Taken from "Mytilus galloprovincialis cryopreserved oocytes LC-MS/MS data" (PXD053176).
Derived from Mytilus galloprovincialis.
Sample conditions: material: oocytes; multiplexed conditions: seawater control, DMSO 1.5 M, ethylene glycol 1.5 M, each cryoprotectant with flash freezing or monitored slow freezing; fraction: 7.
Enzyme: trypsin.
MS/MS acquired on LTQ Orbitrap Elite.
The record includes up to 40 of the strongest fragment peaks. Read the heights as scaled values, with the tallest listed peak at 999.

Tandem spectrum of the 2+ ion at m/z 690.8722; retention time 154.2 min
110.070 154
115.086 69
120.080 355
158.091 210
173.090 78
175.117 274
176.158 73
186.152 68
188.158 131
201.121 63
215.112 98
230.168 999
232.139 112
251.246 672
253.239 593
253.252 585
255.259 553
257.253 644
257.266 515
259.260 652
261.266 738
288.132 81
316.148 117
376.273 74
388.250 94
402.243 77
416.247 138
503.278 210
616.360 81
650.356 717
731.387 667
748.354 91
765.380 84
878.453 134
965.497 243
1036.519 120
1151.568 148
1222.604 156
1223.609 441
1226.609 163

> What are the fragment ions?
y1 +R at 175.117; y2 +G at 232.139; y4 +GI at 402.243; y6 +FT at 650.356; y7 +D at 765.380; y9 +SI at 965.497; b1 +[+229.1629]-W at 416.247; b2 +S at 503.278; b3 +I at 616.360; b4 +D at 731.387; b5 +F at 878.453; b7 +TG at 1036.519; y1-17 at 158.091; y2-17 at 215.112; y7-17 at 748.354; a1 at 388.250; int. SID at 316.148; imm F at 120.080; cleaved tag at 230.168

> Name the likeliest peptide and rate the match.
[+229.1629]-WSIDFTGIGR
Conf.: 99%